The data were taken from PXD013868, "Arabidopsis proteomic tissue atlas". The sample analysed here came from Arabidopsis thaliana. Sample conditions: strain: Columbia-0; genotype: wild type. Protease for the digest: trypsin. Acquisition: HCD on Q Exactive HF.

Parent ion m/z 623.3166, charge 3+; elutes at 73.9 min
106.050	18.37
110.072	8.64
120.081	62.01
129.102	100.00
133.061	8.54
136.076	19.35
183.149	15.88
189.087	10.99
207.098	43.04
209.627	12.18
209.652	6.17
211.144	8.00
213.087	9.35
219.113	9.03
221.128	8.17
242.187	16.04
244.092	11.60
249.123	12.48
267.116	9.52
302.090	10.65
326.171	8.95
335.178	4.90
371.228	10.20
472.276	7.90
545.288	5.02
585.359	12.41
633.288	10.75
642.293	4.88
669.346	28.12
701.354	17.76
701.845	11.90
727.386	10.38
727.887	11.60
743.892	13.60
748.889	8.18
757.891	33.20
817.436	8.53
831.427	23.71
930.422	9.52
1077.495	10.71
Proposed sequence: IKETLPSDHHWGLFTS (confidence 0.99)
Calculated mass: 1866.9264 Da
Share of listed intensity explained: 51%
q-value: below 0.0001
Protein match: Serine/threonine-protein kinase VIK (VIK, Q9XI87)
Position in protein: 423-438
Order not fixed by the main ion series: I1-K2, P6-G12
Interpreted peaks:
- 120.081: F immonium
- 207.098: y2
- 757.891: b13^2+
- 831.427: b14^2+
- 106.050: y1
- 701.354: b12^2+
- 242.187: b2
- 183.149: LP-CO internal
- 249.123: FT internal
- 585.359: b5
- 189.087: y2-H2O
- 633.288: y11-H2O^2+
- 371.228: b3
- 110.072: H immonium
- 748.889: b13-H2O^2+
- 221.128: FT-CO internal
- 211.144: LP internal
- 472.276: b4
- 642.293: y11^2+